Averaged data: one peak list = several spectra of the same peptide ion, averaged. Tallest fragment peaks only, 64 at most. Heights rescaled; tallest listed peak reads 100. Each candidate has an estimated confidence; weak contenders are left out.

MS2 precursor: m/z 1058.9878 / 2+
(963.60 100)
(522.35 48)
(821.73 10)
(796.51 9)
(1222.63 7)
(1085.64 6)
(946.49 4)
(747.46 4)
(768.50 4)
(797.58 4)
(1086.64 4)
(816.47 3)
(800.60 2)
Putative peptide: VESAGTHNVHNNAFYAEEK (confidence 0.60)
Peaks accounted for: 821.73 is b(15)^2, 796.51 is b(8), 1222.63 is y(10), 1085.64 is y(9), 797.58 is b(8) isotope, 1086.64 is y(9) isotope

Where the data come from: In terms of species, the sample is from Zea mays. Fragmented using HCD. Low-resolution MS/MS; allow 0.5 m/z on fragment masses.